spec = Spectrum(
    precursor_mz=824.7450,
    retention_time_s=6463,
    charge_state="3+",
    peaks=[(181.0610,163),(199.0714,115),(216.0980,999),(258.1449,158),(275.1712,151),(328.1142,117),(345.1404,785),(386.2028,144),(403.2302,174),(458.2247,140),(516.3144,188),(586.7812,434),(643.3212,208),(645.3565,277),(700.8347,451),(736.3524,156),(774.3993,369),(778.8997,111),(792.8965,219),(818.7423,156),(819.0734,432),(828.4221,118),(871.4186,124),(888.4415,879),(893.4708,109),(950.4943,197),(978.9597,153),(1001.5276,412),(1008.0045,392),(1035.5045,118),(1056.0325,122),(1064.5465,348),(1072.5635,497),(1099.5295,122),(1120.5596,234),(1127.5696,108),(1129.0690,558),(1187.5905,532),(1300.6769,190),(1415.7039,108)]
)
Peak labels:
275.17  y2 +QK
403.23  y3 +Q
516.31  y4 +L
645.36  y5 +E
774.40  y6 +E
888.44  y7 +N
1001.53  y8 +L
1072.56  y9 +A
1187.59  y10 +D
1300.68  y11 +I
1415.70  y12 +D
893.47  y15++ +KNK
950.49  y16++ +N
1008.00  y17++ +D
1064.55  y18++ +I
1129.07  y19++ +E
216.10  b2 +SQ
345.14  b3 +E
458.22  b4 +I
586.78  b10++
643.32  b11++ +I
700.83  b12++ +D
736.35  b13++ +A
792.90  b14++ +L
978.96  b17++ +NEE
1035.50  b18++ +L
1099.53  b19++ +Q
258.14  y2-NH3
386.20  y3-NH3
871.42  y7-NH3
1056.03  y18-NH3++
1120.56  y19-NH3++
199.07  b2-NH3
328.11  b3-NH3
818.74  prec-H2O+++
819.07  prec-NH3+++
Match: SQEIDNKNKDIDALNEELQQK - very strong, 99%
Mass error: -0.3 ppm | Intensity explained: 96% | Bond coverage: 16 of 20 | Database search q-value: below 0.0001 | Taxon: Drosophila melanogaster | Measured neutral mass: 2471.213 Da

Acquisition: Sample: Drosophila melanogaster. The sample: strain: S2R+; material: cells; genotype: control knockdown (lacZ dsRNA). enzyme=trypsin. Instrument: Q Exactive Plus, HCD.